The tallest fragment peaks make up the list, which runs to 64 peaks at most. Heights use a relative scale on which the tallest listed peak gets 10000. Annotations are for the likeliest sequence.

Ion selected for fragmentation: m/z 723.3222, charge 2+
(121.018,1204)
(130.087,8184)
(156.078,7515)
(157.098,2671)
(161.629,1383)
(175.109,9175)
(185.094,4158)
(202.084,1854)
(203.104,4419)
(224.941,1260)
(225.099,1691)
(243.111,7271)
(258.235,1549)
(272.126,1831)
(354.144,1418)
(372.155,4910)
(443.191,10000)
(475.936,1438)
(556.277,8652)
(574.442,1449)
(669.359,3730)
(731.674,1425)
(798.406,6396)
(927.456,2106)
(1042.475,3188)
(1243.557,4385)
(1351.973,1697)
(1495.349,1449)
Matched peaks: 156.078 -> y1; 243.111 -> y2; 372.155 -> y3; 443.191 -> y4; 556.277 -> y5; 669.359 -> y6; 798.406 -> y7; 927.456 -> y8; 1042.475 -> y9; 1243.557 -> y11; 203.104 -> b2; 225.099 -> y2-18; 354.144 -> y3-18; 185.094 -> b2-18; 272.126 -> b3-18; 175.109 -> a2; 202.084 -> int. SN
Top candidate: TTSNDEEILAESH
Confidence: 99%
PTMs: none
Formula: C58H92N16O27
Calculated mass: 1444.6318 Da
Precursor mass error: -1.3 ppm
Share of listed intensity explained: 78%
Bonds covered: 10 of 12
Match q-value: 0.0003
Protein's organism: Trichoplusia ni
Stretches of unproven order: S3-N4

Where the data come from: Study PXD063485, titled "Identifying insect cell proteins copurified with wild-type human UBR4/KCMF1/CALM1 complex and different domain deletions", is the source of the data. Organism(s): Trichoplusia ni. Conditions of this sample: strain: High Five cells; material: purified recombinant human UBR4/KCMF1/CALM1 complex with copurified insect proteins; extract: HisTrap affinity and size-exclusion purification. Digestion: trypsin. Fragmentation was carried out by HCD, with Orbitrap Exploris 480 as the instrument.